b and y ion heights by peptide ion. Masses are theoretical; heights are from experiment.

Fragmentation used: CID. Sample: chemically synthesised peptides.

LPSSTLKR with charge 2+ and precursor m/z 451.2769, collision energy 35
175.119 100 y1
211.144 40 b2
298.176 20 b3
303.214 40 y2
346.208 110 y6²⁺
364.221 30 b7²⁺
385.208 60 b4
394.735 999 y7²⁺
416.298 40 y3
486.256 100 b5
517.346 60 y4
599.340 40 b6
604.378 90 y5
691.410 210 y6
727.435 30 b7
788.462 50 y7

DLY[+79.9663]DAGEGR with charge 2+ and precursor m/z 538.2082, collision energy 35
175.119 30 y1
229.118 160 b2
232.140 160 y2
361.183 90 y3
418.204 400 y4
424.153 30 y7²⁺
472.148 190 b3
480.695 100 y8²⁺
489.242 250 y5
587.175 130 b4
604.269 390 y6
658.212 150 b5
715.233 50 b6
844.276 100 b7
847.298 999 y7
901.298 30 b8

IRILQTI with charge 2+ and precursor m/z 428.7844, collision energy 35
132.102 177 y1
233.150 709 y2
270.192 193 b2
312.713 48 b5²⁺
361.208 322 y3
363.237 564 b6²⁺
372.242 258 y6²⁺
383.277 177 b3
474.292 32 y4
496.361 451 b4
587.376 177 y5
624.419 999 b5
725.467 790 b6
743.477 64 y6

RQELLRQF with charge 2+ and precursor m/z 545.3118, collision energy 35
166.086 60 y1
285.167 100 b2
294.145 60 y2
320.692 20 b5²⁺
398.743 999 b6²⁺
414.210 410 b3
450.246 100 y3
462.772 340 b7²⁺
467.261 20 y7²⁺
527.294 669 b4
563.330 70 y4
640.378 609 b5
676.414 500 y5
796.479 110 b6
805.457 200 y6
924.537 20 b7
933.515 320 y7

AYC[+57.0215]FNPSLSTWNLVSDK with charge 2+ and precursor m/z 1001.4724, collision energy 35
349.172 110 y3
395.138 90 b3
448.240 70 y4
542.207 30 b4
561.324 40 y5
656.250 150 b5
673.851 10 y12²⁺
675.367 110 y6
753.302 20 b6
840.334 30 b7
861.446 90 y7
884.422 70 y15²⁺
953.419 170 b8
962.494 130 y8
1040.451 40 b9
1049.526 539 y9
1141.498 20 b10
1162.610 80 y10
1249.642 80 y11
1327.578 30 b11
1346.695 999 y12
1441.620 20 b12
1460.738 190 y13
1554.705 40 b13
1607.806 70 y14
1653.773 90 b14

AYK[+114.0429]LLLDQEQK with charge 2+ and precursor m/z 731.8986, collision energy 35
275.171 90 y2
324.153 30 y5²⁺
352.211 70 b5²⁺
404.214 80 y3
408.753 10 b6²⁺
437.237 20 y7²⁺
466.266 30 b7²⁺
477.246 769 b3
493.779 20 y8²⁺
530.295 40 b8²⁺
532.273 490 y4
590.330 509 b4
594.817 40 b9²⁺
614.848 999 y9²⁺
647.299 969 y5
658.846 110 b10²⁺
696.380 260 y10²⁺
703.414 879 b5
760.384 919 y6
816.498 629 b6
873.468 859 y7
931.525 400 b7
986.552 999 y8
1059.583 110 b8
1188.626 190 b9
1228.690 40 y9
1316.684 180 b10

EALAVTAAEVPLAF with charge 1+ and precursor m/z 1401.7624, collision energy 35
484.277 10 b5
585.324 40 b6
656.361 70 b7
727.398 20 b8
817.445 10 y8
856.441 280 b9
918.493 50 y9
955.509 999 b10
1165.646 50 b12
1236.683 400 b13

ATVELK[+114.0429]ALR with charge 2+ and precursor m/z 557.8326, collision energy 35
173.092 30 b2
175.119 160 y1
272.160 20 b3
288.203 290 y2
357.735 80 y5²⁺
359.240 509 y3
378.716 20 b6²⁺
401.203 130 b4
414.235 20 b7²⁺
422.256 50 y6²⁺
471.790 999 y7²⁺
514.287 130 b5
522.314 140 y8²⁺
601.378 639 y4
714.462 500 y5
756.425 280 b6
827.462 200 b7
843.505 529 y6
940.546 390 b8
942.573 170 y7

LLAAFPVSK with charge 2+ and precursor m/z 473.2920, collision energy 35
227.175 290 b2
298.213 80 b3
360.208 20 y7²⁺
369.250 70 b4
416.750 30 y8²⁺
430.266 60 y4
516.318 40 b5
577.334 160 y5
648.372 140 y6
719.409 999 y7
832.493 20 y8

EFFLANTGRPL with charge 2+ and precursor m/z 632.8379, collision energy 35
229.155 460 y2
277.118 70 b2
329.188 10 y6²⁺
385.256 90 y3
421.248 10 y8²⁺
424.187 130 b3
442.277 340 y4
494.782 170 y9²⁺
518.764 360 b9²⁺
537.271 140 b4
543.325 260 y5
567.291 260 b10²⁺
568.317 50 y10²⁺
608.308 230 b5
657.368 559 y6
722.351 60 b6
728.405 519 y7
823.398 100 b7
841.489 230 y8
880.420 40 b8
988.557 160 y9
1036.521 999 b9
1133.574 10 b10

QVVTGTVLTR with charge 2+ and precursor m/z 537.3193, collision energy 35
228.134 182 b2
276.167 272 y2
327.203 182 b3
374.222 91 y7²⁺
389.251 636 y3
423.756 272 y8²⁺
488.319 454 y4
589.367 182 y5
646.388 908 y6
747.436 999 y7
846.504 818 y8